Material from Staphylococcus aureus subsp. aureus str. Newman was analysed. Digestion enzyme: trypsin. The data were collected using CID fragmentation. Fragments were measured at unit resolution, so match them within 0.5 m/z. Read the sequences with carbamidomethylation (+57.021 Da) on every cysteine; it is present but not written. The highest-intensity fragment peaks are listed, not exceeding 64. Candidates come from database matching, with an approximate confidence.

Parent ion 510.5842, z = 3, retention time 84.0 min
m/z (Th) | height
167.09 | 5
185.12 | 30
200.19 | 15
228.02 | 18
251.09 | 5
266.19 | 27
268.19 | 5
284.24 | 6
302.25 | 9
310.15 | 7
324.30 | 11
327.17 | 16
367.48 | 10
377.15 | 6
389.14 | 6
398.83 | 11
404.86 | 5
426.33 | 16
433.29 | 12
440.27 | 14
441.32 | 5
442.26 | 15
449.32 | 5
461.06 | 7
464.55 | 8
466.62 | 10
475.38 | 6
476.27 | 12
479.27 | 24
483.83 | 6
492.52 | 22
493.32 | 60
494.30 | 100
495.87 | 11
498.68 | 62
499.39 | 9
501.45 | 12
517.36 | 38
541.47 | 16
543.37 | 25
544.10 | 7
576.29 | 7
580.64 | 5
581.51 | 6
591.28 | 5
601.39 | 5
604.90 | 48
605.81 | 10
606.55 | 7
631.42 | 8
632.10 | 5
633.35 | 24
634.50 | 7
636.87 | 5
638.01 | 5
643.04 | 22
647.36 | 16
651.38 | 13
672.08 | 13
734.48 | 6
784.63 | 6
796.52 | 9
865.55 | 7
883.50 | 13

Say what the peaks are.
302.25 y2 +FK[+8.0142]; 633.35 y5 +SDE; 796.52 y6 +Y; 398.83 y6^2; 883.50 y7 +S; 442.26 y7^2; 251.09 b2 +LH; 479.27 b4 +LD; 576.29 b5 +P; 647.36 b6 +A; 324.30 b6^2; 734.48 b7 +S; 449.32 b8^2 +Y; 284.24 y2-18; 517.36 y9-18^2; 440.27 b8-18^2; 541.47 b10-18^2; 634.50 y5 isotope

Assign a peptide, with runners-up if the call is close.
LHLDPASYSDEFK[+8.0142] [very high, 99%]

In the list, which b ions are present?
b2, b4, b5, b6, b7 and b8.

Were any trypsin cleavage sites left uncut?
Zero missed sites.